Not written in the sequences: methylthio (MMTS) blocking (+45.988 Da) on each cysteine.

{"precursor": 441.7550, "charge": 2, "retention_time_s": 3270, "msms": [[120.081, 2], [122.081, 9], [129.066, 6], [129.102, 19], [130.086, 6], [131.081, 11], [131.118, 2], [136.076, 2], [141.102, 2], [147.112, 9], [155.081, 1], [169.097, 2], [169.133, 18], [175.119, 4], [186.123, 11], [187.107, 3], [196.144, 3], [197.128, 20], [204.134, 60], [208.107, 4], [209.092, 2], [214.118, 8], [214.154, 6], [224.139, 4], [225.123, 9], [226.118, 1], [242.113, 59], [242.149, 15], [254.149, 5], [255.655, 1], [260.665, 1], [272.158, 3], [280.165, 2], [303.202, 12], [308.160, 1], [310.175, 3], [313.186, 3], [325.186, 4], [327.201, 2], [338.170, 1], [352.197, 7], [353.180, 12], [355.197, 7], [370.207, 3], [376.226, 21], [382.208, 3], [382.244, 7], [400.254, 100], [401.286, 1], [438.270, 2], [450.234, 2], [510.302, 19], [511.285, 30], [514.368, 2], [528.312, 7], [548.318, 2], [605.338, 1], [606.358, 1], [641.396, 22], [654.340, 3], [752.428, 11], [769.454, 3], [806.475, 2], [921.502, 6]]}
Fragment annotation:
147.112 → y1
204.134 → y2
303.202 → y3
400.254 → y4
528.312 → y5
641.396 → y6
769.454 → y7
242.113 → b2
355.197 → b3
129.102 → y1-H2O
130.086 → y1-NH3
186.123 → y2-H2O
187.107 → y2-NH3
382.244 → y4-H2O
511.285 → y5-NH3
752.428 → y7-NH3
338.170 → b3-NH3
214.118 → a2
327.201 → a3
169.133 → internal-PV-CO
197.128 → internal-PV
214.154 → internal-QL-CO
226.118 → internal-QP
242.149 → internal-QL
254.149 → internal-PVG
325.186 → internal-QPV
370.207 → internal-QLQ
382.208 → internal-QPVG
438.270 → internal-LQPV
Best match: (ac)-AQLQPVGK
Chance of being right: 0.99
PTMs: acetylation on the N-terminus | Chemical formula: C39H67N11O12 | Error: -1.8 ppm | Protein: Coatomer subunit gamma (AXG93_2839s1150, A0A176VDS9) | Organism: Marchantia polymorpha | Measured neutral mass: 881.495 Da | Order not fixed by the main ion series: none

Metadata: Source species: Marchantia polymorpha. Cleaved with trypsin. The instrument in this experiment was Orbitrap Exploris 480; ions were fragmented by HCD.